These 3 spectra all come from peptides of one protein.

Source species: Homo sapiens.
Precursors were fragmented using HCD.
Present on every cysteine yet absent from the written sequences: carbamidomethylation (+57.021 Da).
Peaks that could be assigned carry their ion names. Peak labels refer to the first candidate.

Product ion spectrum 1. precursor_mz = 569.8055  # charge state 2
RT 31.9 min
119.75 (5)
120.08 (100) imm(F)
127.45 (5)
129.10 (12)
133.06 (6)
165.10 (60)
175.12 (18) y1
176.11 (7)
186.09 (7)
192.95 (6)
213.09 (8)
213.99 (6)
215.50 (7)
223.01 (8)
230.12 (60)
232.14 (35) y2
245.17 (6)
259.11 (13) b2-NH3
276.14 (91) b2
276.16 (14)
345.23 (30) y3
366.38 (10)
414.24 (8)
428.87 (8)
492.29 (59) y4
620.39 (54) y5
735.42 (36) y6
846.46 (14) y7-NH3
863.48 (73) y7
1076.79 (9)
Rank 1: FQQDKFLGR
Chance of being right: 99%

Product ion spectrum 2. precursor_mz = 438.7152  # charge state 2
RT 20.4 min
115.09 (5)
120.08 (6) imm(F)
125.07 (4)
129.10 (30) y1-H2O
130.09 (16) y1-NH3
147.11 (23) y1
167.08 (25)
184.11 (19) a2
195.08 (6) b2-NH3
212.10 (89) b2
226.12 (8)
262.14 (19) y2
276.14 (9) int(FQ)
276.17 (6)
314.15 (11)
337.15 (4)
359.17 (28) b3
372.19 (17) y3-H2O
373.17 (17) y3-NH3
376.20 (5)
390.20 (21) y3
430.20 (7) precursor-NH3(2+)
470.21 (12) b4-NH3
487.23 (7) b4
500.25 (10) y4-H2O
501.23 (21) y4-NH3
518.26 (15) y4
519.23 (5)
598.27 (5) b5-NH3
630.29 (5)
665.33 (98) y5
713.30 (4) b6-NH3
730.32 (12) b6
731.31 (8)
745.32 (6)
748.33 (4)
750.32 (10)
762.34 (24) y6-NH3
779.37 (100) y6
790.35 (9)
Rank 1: PNFQQDK
Chance of being right: 99%

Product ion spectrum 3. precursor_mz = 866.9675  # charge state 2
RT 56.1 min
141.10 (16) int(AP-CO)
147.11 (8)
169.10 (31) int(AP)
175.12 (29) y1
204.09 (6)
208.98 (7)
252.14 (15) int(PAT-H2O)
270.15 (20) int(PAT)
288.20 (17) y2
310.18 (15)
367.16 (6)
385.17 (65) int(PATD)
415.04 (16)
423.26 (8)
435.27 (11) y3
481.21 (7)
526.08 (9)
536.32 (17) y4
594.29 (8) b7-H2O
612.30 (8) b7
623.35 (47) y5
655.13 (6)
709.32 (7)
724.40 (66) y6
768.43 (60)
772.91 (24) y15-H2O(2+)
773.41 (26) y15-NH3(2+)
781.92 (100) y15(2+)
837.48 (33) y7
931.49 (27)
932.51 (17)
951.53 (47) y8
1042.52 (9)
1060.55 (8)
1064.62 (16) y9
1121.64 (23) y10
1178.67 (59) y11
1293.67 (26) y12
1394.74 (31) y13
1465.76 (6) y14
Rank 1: VAPATDGGLNLTSTFLR
Chance of being right: 99%

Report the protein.
Prostaglandin-H2 D-isomerase (PTGDS, P41222).

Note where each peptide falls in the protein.
PNFQQDK (32-38), FQQDKFLGR (34-42), VAPATDGGLNLTSTFLR (69-85).

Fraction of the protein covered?
Coverage = 28/190 residues = 15%.